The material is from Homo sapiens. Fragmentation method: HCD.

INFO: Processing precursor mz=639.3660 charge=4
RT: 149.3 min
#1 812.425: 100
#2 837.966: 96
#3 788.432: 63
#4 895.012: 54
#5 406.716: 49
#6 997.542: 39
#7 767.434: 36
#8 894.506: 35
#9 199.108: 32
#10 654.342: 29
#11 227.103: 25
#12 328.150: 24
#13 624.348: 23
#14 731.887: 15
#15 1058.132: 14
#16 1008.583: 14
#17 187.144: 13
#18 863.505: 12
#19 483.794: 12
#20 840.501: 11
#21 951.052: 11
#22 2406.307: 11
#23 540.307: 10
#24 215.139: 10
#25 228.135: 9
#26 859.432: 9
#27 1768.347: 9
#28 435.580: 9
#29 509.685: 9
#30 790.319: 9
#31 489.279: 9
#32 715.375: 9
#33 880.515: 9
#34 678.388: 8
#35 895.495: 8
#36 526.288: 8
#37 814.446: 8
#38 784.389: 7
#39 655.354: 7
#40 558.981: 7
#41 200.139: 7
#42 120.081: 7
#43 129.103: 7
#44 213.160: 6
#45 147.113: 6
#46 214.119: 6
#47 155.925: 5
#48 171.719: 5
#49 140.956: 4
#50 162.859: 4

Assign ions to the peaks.
489.279: y4 | 715.375: y6 | 812.425: y7 | 406.716: y7++ | 997.542: y9 | 624.348: y11++ | 731.887: y13++ | 788.432: y14++ | 837.966: y15++ | 558.981: y15+++ | 894.506: y16++ | 951.052: y17++ | 227.103: b2 | 328.150: b3 | 540.307: b5 | 654.342: b6 | 767.434: b7 | 880.515: b8 | 863.505: b16-NH3++ | 199.108: a2 | 187.144: internal TL-CO | 200.139: internal NL-CO | 213.160: internal LV | 214.119: internal VN | 215.139: internal TL | 228.135: internal NL | 895.012: y16++ isotope

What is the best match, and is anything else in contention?
PETLVNLIVLSQHLGKPPEVTNR
Chance of being right: 0.99

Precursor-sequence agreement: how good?
Theoretical m/z 639.3642; mass error +2.7 ppm.

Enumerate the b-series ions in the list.
b2, b3, b5, b6, b7 and b8.